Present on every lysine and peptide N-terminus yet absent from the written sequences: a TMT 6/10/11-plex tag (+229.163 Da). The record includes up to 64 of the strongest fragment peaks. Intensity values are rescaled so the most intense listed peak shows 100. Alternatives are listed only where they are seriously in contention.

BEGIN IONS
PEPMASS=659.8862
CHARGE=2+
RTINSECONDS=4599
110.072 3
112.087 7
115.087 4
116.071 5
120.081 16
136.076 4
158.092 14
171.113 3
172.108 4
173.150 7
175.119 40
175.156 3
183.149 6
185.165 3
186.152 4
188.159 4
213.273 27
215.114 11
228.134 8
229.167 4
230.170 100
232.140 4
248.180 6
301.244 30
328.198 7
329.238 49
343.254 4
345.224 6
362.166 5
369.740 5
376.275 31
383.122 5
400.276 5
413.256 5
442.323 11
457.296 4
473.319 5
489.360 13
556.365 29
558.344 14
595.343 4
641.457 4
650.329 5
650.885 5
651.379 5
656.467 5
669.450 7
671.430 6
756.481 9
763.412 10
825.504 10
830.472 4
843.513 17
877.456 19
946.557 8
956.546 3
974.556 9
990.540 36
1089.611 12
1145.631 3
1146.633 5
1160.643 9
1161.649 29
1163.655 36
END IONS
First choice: VINISSMLGR
Confidence: 0.99
Modified residues: only the fixed ones
Theoretical neutral mass: 1317.7641 Da
Explained intensity: 60%
Bond coverage: 9 of 9
Source protein: D-beta-hydroxybutyrate dehydrogenase, mitochondrial (BDH1, A0A9L0RNB2)
Location: 262-271
Organism: Equus caballus
Precursor neutral mass: 1317.758 Da
Order not shown by the fragments: none
Marked peaks: 112.087 (Imm-R-17), 158.092 (y1-17), 171.113 (internal LG), 175.119 (y1), 215.114 (y2-17), 228.134 (internal IN), 230.170 (whole tag), 232.140 (y2), 301.244 (a1), 328.198 (y3-17), 329.238 (b1), 345.224 (y3), 442.323 (b2), 556.365 (b3), 641.457 (a4), 650.329 (y6), 650.885 (parent-18^2), 651.379 (parent-17^2), 669.450 (b4), 756.481 (b5), 763.412 (y7), 825.504 (b6-18), 843.513 (b6), 877.456 (y8), 946.557 (a7), 956.546 (b7-18), 974.556 (b7), 990.540 (y9)

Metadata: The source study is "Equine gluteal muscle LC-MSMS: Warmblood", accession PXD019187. The sample material stems from Equus caballus. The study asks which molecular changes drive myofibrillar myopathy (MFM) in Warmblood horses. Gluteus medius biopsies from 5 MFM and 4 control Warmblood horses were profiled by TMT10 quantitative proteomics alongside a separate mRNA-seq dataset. Sample details: strain: Warmblood; material: gluteus medius muscle; mixed groups: myofibrillar myopathy and control horses in one TMT10 set; extract: RIPA buffer protein extract, tryptic peptides. The digest was prepared with trypsin. Recorded on Q Exactive HF.